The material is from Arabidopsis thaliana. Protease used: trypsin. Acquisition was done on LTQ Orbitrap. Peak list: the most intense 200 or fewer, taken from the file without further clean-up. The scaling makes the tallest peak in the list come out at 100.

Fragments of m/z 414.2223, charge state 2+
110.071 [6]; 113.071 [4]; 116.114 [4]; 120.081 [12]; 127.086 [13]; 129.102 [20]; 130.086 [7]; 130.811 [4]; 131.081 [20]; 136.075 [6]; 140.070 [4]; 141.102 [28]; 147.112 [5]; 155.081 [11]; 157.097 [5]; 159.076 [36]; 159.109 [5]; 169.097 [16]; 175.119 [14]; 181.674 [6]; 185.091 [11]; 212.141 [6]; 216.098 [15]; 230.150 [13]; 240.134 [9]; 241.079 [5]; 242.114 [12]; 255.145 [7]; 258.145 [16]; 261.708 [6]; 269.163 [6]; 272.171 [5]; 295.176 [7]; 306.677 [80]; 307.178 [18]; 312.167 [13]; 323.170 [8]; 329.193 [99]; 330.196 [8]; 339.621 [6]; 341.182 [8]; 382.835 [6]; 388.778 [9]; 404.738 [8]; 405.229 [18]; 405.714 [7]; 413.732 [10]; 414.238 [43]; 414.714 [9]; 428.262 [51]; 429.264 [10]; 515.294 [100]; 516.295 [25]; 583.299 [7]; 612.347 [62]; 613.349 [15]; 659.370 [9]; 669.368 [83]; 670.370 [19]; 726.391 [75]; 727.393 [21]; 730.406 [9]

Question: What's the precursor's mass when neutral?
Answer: Using (m/z − 1.00728) × 2, the mass is 826.430 Da.

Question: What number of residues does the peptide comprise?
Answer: A total of 9 residues.

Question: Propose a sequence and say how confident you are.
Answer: TGGPSVGPR
Match probability: 99%
Competing matches: none found

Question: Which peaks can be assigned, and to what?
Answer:
| m/z | ion |
|---|---|
| 515.294 | y5 |
| 329.193 | y3 |
| 669.368 | y7 |
| 306.677 | y6 2+ |
| 726.391 | y8 |
| 612.347 | y6 |
| 428.262 | y4 |
| 159.076 | b2 |
| 516.295 | y5 isotope |
| 727.393 | y8 isotope |
| 129.102 | int(VG-CO) |
| 131.081 | a2 |
| 670.370 | y7 isotope |
| 307.178 | y6 2+ isotope |
| 216.098 | b3 |
| 613.349 | y6 isotope |
| 175.119 | y1 |
| 312.167 | y3-NH3 |
| 127.086 | int(GP-CO) |
| 242.114 | int(GPS) |
| 155.081 | int(GP) |
| 185.091 | int(PS) |
| 429.264 | y4 isotope |
| 341.182 | int(GPSV) |
| 330.196 | y3 isotope |
| 255.145 | y2-NH3 |
| 272.171 | y2 |
| 157.097 | int(VG) |